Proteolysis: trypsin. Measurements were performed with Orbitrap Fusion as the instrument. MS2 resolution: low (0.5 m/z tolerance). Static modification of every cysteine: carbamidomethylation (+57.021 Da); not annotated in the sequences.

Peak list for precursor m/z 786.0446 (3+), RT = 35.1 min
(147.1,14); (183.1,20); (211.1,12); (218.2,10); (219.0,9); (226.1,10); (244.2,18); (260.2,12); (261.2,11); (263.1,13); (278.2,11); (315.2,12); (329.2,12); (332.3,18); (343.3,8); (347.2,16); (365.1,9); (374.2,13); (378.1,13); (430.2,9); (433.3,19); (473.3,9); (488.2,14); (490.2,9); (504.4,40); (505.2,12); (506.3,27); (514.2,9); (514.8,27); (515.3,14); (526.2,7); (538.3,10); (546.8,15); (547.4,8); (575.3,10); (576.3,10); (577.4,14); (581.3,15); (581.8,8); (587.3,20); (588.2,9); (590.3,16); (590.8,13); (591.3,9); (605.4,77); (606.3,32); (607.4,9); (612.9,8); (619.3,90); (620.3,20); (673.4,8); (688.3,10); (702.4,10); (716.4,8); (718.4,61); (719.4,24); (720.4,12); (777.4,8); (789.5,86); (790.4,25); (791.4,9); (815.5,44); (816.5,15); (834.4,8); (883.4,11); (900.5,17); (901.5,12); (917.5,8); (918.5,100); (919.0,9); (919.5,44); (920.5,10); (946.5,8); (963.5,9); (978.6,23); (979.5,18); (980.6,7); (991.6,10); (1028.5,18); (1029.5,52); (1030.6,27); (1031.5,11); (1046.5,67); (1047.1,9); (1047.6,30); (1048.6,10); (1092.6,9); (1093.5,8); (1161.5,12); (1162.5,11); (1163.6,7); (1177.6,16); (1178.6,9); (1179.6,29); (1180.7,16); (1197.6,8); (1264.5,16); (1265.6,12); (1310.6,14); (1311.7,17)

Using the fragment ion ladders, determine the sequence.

From precursor m/z 786.0446 and charge 3+, the neutral mass comes to 2355.112 Da.

y ladder from the C-terminus, baseline water + proton = 19.018:
y1 147.1: +128.1 = K/Q
y2 218.2: +71.1 = A
y3 332.3: +114.1 = N
y4 433.3: +101.0 = T
y5 504.4: +71.1 = A
y6 619.3: +114.9 = D
y7 718.4: +99.1 = V
y8 789.5: +71.1 = A
y9 918.5: +129.0 = E
y10 1046.5: +128.0 = K/Q
y11 1177.6: +131.1 = M
y12 1264.5: +86.9 = S
What remains between the final y ion and the whole peptide (MH+)? 1091.6 = an unread stretch

The b ions, taken from the N-terminus, build up from a proton (1.007):
b2 263.1: +262.1 = tentatively D + F, or D + M(+15.99), or M + M, or V + Y, order unknown
b3 378.1: +115.0 = D
b4 506.3: +128.2 = K/Q
b5 605.4: +99.1 = V
b6 702.4: +97.0 = P
b7 815.5: +113.1 = L/I
b8 978.6: +163.1 = Y
b9 1092.6: +114.0 = N
b10 1179.6: +87.0 = S
b11 1310.6: +131.0 = M

These steps get as far as [262.1 Da]D(K/Q)VPLYNSM(K/Q)EAVDATNA(K/Q), leaving the gaps open. L is written for L/I.

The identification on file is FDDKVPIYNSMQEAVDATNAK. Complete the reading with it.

FD accounts for the 262.1 gap (calc. 262.095).
Total: 2355.105 Da calculated, 2355.112 Da from the precursor.

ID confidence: 0.99
What each peak is: y(1) = 147.1, y(2) = 218.2, b(2) = 263.1, y(3)-NH3 = 315.2, y(3) = 332.3, b(3) = 378.1, y(4) = 433.3, b(4)-H2O = 488.2, y(5) = 504.4, y(5) isotope = 505.2, b(4) = 506.3, b(9)++ = 546.8, a(5) = 577.4, b(5)-H2O = 587.3, b(5)-H2O isotope = 588.2, b(10)++ = 590.3, b(5) = 605.4, b(5) isotope = 606.3, y(6) = 619.3, y(6) isotope = 620.3, b(6) = 702.4, y(7) = 718.4, y(7) isotope = 719.4, y(8) = 789.5, y(8) isotope = 790.4, b(7) = 815.5, b(7) isotope = 816.5, y(9)-H2O = 900.5, y(9) = 918.5, b(8) = 978.6, b(8) isotope = 979.5, y(10)-NH3 = 1029.5, y(10)-NH3 isotope = 1030.6, y(10) = 1046.5, b(9) = 1092.6, b(9) isotope = 1093.5, y(11) = 1177.6, y(11) isotope = 1178.6, b(10) = 1179.6, b(10) isotope = 1180.7, y(12) = 1264.5, y(12) isotope = 1265.6, b(11) = 1310.6